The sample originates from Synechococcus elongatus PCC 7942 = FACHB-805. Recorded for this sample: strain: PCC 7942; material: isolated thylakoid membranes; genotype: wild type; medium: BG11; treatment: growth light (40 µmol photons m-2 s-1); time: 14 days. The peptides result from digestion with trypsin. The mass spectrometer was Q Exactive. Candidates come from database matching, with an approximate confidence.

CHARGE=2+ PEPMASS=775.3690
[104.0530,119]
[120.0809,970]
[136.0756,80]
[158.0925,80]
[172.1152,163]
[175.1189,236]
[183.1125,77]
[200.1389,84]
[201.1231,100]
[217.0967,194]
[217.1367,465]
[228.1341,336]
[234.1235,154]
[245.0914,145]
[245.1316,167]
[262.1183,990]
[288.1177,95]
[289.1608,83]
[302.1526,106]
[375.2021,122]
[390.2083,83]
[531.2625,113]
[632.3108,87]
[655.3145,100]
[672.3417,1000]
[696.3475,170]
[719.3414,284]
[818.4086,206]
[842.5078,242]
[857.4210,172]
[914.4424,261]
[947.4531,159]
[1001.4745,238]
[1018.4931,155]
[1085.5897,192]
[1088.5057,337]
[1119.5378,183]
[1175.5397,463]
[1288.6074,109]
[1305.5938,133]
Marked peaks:
175.1189 y1
531.2625 y6
632.3108 y7
719.3414 y8
818.4086 y9
947.4531 y10
1018.4931 y11
1119.5378 y12
1305.5938 y14
245.1316 b2
302.1526 b3
158.0925 y1-NH3
217.1367 a2
288.1177 int. GET
104.0530 imm. M
Putative peptide: MLGETAEVSTGGGQGR
Confidence: 99%
Modifications: none | Intensity explained: 27% | Bond coverage: 10 of 15 | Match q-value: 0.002 | Neutral mass: 1548.723 Da | Residues whose order the peaks leave open: M1-L2, G11-G15